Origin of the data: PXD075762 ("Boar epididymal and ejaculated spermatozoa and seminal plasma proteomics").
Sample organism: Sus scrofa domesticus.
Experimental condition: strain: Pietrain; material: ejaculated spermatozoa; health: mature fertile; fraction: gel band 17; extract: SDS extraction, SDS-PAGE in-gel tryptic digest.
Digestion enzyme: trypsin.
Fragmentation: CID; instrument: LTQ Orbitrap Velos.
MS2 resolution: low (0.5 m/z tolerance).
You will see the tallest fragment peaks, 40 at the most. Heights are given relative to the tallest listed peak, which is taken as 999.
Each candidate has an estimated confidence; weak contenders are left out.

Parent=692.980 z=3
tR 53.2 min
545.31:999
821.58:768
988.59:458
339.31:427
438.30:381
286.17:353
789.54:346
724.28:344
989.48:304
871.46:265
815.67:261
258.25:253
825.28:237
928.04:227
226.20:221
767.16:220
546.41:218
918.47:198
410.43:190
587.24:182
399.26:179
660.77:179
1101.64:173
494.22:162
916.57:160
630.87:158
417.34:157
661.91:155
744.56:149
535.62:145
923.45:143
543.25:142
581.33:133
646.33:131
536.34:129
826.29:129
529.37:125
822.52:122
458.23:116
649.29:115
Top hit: MAADLSQEAAPC(cam)WTGAGQGR, probability 0.90
Mods: carbamidomethylation on C12
Molecular formula: C85H133N27O30S2
Calculated monoisotopic mass: 2075.9153 Da
Measured neutral mass: 2075.918 Da
Residues the ladder does not order: M1-A10, C12-W13, G15-A16, G17-Q18, G19-R20
Fragment ions: [(399.26, "y4-H2O+"), (417.34, "y4+"), (536.34, "y10-H2O++"), (543.25, "b11++"), (545.31, "y6+"), (546.41, "y6+ isotope"), (646.33, "y7+"), (767.16, "b14++"), (923.45, "b18++"), (988.59, "b10+"), (989.48, "b10+ isotope")]